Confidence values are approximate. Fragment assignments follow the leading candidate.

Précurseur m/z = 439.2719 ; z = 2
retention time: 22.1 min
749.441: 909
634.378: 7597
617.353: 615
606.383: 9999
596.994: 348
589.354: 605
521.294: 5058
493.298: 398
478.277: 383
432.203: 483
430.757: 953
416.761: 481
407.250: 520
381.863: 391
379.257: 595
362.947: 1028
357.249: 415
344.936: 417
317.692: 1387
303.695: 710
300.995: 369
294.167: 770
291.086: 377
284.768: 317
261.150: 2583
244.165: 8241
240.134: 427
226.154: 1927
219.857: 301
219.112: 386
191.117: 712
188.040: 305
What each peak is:
244.17 y2 +PK
357.25 y3 +L
294.17 b2 +RH
407.25 b3 +I
521.29 b4 +N
261.15 b4^2
634.38 b5 +L
317.69 b5^2
226.15 y2-H2O
617.35 b5-NH3
379.26 a3
493.30 a4
606.38 a5
430.76 precursor-NH3^2
478.28 internal-HINL
Leading candidate: RHINLPK
Probability: 0.85
PTMs: none
Cleavages seen: 4 of 6
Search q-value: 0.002
Protein: NADH dehydrogenase (Ubiquinone)-like protein (CTHT_0048740, G0SB35)
Taxon: Chaetomium thermophilum
Order taken from the database: R1-H2, P6-K7

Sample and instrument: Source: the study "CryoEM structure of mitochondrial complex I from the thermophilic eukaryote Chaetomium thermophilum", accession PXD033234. Derived from Thermochaetoides thermophila. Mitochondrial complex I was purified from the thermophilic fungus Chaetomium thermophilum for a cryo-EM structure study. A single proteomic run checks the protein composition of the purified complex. Protein cleavage by trypsin. Fragmentation was carried out by HCD, with Orbitrap Fusion Lumos as the instrument.